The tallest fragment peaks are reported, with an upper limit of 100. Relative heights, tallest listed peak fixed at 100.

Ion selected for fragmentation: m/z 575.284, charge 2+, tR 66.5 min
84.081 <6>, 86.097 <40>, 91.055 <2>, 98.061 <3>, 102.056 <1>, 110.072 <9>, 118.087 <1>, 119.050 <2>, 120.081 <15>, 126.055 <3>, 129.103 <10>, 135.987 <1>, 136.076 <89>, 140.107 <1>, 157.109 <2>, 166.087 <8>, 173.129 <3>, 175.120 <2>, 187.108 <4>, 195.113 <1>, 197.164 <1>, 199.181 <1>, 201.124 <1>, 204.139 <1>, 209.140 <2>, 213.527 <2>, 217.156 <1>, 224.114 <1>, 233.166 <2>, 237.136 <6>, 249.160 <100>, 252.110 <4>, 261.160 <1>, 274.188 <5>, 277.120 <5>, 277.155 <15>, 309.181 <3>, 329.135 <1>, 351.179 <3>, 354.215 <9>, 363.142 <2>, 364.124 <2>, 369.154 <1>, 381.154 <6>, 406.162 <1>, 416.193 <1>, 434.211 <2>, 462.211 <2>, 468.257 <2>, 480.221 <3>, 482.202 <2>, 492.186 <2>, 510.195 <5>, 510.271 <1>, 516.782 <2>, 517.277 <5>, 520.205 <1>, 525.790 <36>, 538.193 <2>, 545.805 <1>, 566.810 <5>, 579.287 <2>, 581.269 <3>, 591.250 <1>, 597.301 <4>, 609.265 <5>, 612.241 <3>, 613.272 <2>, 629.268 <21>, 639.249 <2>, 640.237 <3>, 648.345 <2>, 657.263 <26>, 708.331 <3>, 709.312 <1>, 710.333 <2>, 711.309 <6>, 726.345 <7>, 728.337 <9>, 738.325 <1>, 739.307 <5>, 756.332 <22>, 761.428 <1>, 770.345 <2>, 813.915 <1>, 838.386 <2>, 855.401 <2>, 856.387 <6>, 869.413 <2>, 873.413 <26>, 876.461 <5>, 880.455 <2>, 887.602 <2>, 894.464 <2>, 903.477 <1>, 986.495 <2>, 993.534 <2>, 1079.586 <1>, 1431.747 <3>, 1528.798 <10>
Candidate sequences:
1. YIFEENHVV - 99%
Formula: C54H76N12O16
Calculated mass: 1148.5502 Da
Intensity explained: 58%
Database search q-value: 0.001
From protein: MAM domain-containing protein 2 (MAMDC2, Q7Z304)
Protein positions: 431-439
Observed mass: 1148.553 Da
Residues the ladder does not order: none
Marked peaks: 118.087 -> y1 +V; 217.156 -> y2 +V; 354.215 -> y3 +H; 468.257 -> y4 +N; 597.301 -> y5 +E; 726.345 -> y6 +E; 873.413 -> y7 +F; 986.495 -> y8 +I; 277.155 -> b2 +YI; 579.287 -> y5-H2O; 708.331 -> y6-H2O; 709.312 -> y6-NH3; 855.401 -> y7-H2O; 856.387 -> y7-NH3; 249.160 -> a2; 209.140 -> internal HV-CO; 224.114 -> internal NH-CO; 233.166 -> internal IF-CO; 237.136 -> internal HV; 252.110 -> internal NH; 261.160 -> internal IF; 277.120 -> internal FE; 351.179 -> internal NHV; 363.142 -> internal ENH-H2O; 381.154 -> internal ENH; 406.162 -> internal FEE; 480.221 -> internal ENHV; 510.195 -> internal EENH; 520.205 -> internal FEEN; 86.097 -> immonium L/I; 102.056 -> immonium E; 110.072 -> immonium H; 120.081 -> immonium F; 136.076 -> immonium Y

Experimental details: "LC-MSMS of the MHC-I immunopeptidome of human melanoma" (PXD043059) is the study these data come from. Origin (species): Homo sapiens. Sample details: extract: MHC class I immunoprecipitated peptides. No protease digestion was performed before the peptides were measured. Spectra from orbitrap.